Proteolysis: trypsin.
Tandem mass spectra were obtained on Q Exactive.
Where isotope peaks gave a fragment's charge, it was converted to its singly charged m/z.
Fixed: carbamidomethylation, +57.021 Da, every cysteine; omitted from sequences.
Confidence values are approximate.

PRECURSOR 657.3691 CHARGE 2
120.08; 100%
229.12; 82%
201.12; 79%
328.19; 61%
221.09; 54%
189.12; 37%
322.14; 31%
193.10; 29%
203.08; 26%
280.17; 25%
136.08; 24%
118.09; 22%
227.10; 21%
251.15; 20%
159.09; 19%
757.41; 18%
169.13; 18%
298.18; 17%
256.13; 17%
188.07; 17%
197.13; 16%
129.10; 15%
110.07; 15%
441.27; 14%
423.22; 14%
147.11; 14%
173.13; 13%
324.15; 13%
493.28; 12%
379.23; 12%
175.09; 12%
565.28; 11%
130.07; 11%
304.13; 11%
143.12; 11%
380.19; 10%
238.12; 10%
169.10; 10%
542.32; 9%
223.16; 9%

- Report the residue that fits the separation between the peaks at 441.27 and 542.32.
  The peaks are 101.05 apart, matching threonine (T) with residue mass 101.05.

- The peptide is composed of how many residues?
  13 residues long.

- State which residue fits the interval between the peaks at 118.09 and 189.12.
  Observed 71.03, residue mass 71.04, matched to alanine (A).

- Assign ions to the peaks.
  118.09 y1; 189.12 y2; 201.12 a2; 229.12 b2; 328.19 b3; 441.27 b4; 542.32 b5; 757.41 b7

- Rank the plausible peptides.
  DIVLTQSPASLAV - 99%

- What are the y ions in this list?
  y1 and y2.

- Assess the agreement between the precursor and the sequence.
  The calculated m/z equals 657.3692; accordingly, the error equals -0.1 ppm.